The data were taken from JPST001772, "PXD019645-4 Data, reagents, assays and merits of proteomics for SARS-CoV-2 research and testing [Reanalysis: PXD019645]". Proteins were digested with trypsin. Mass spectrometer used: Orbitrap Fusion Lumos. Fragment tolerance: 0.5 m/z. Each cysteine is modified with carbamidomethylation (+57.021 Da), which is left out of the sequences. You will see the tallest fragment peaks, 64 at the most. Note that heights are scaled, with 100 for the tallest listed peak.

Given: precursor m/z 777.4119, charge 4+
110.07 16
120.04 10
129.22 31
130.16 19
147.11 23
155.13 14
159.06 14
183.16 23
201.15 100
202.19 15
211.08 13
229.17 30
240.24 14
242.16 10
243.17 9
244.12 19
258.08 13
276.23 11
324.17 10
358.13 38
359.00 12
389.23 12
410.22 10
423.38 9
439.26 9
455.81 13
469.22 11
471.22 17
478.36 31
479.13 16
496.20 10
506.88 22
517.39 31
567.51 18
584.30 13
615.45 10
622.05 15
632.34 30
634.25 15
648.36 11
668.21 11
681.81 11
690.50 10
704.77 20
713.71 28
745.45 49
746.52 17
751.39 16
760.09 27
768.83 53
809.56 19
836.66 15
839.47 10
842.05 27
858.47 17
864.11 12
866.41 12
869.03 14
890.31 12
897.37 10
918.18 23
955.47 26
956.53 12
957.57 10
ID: DIEIIHEELQLKDEEM[Oxidation]IGPIIDKLEK, 98%
Mods: oxidation on M16 | Elemental formula: C137H228N32O47S | Error: +1.0 ppm | Cleavages seen: 14 of 25 | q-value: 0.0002 | Measured neutral mass: 3105.618 Da | Stretches of unproven order: D1-I2, H6-E15, M16-I17
Identified fragments: 147.11 [y1 +K]; 276.23 [y2 +E]; 389.23 [y3 +L]; 517.39 [y4 +K]; 632.34 [y5 +D]; 745.45 [y6 +I]; 858.47 [y7 +I]; 955.47 [y8 +P]; 478.36 [y8^2+]; 506.88 [y9^2+ +G]; 229.17 [b2 +DI]; 358.13 [b3 +E]; 471.22 [b4 +I]; 584.30 [b5 +I]; 918.18 [b15^2+]; 129.22 [y1-18]; 258.08 [y2-18]; 211.08 [b2-18]; 201.15 [a2]; 110.07 [imm(H)]; 359.00 [b3 iso1]; 746.52 [y6 iso1]; 956.53 [y8 iso1]